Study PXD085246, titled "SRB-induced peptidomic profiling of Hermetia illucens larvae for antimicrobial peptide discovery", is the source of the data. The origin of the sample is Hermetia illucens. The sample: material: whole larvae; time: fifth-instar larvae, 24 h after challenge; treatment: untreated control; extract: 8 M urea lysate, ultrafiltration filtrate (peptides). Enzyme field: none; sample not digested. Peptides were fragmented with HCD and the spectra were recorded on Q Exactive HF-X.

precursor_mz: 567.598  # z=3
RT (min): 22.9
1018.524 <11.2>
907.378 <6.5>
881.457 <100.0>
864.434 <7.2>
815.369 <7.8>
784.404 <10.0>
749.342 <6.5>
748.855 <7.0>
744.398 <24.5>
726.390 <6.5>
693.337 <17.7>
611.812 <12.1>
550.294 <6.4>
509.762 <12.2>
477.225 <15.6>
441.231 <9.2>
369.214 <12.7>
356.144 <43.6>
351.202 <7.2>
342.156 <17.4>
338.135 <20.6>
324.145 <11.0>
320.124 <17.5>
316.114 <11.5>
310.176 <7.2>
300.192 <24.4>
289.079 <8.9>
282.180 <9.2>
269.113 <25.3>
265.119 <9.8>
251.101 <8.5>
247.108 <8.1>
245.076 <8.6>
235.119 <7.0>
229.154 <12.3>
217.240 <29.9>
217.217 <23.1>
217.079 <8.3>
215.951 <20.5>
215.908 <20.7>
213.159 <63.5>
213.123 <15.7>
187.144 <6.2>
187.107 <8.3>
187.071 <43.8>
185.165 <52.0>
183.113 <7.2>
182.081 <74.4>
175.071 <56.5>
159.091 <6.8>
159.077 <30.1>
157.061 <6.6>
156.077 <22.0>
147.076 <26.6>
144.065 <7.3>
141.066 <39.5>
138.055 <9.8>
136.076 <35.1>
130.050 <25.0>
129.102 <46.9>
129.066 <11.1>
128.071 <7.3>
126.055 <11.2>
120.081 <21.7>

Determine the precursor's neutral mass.
1699.772 Da, calculated as (m/z − 1.00728) × 3.

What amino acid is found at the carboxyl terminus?
Histidine, symbol H.

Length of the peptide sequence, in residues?
Number of residues: 15.

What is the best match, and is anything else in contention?
ADEYGFHPSGTNIRH
ID confidence: 0.99

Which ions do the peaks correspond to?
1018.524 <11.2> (y9)
907.378 <6.5> (?)
881.457 <100.0> (y8)
864.434 <7.2> (y8-NH3)
815.369 <7.8> (y14++)
784.404 <10.0> (y7)
749.342 <6.5> (y13-NH3++)
748.855 <7.0> (y13-H2O++)
744.398 <24.5> (?)
726.390 <6.5> (?)
693.337 <17.7> (y12++)
611.812 <12.1> (y11++)
550.294 <6.4> (?)
509.762 <12.2> (y9++)
477.225 <15.6> (?)
441.231 <9.2> (y8++)
369.214 <12.7> (?)
356.144 <43.6> (?)
351.202 <7.2> (?)
342.156 <17.4> (GFH internal)
338.135 <20.6> (?)
324.145 <11.0> (?)
320.124 <17.5> (?)
316.114 <11.5> (b3)
310.176 <7.2> (?)
300.192 <24.4> (?)
289.079 <8.9> (?)
282.180 <9.2> (?)
269.113 <25.3> (?)
265.119 <9.8> (?)
251.101 <8.5> (?)
247.108 <8.1> (?)
245.076 <8.6> (?)
235.119 <7.0> (?)
229.154 <12.3> (?)
217.240 <29.9> (?)
217.217 <23.1> (?)
217.079 <8.3> (?)
215.951 <20.5> (?)
215.908 <20.7> (?)
213.159 <63.5> (?)
213.123 <15.7> (?)
187.144 <6.2> (?)
187.107 <8.3> (?)
187.071 <43.8> (b2)
185.165 <52.0> (?)
183.113 <7.2> (?)
182.081 <74.4> (?)
175.071 <56.5> (?)
159.091 <6.8> (?)
159.077 <30.1> (a2)
157.061 <6.6> (?)
156.077 <22.0> (y1)
147.076 <26.6> (?)
144.065 <7.3> (?)
141.066 <39.5> (?)
138.055 <9.8> (?)
136.076 <35.1> (immonium Y)
130.050 <25.0> (?)
129.102 <46.9> (?)
129.066 <11.1> (?)
128.071 <7.3> (?)
126.055 <11.2> (?)
120.081 <21.7> (immonium F)

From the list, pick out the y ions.
y1, y7, y8, y9, y11, y12 and y14.

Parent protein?
Pupal cuticle protein Edg-78E (HERILL_LOCUS13171, A0A7R8V1E0), residues 86 to 100.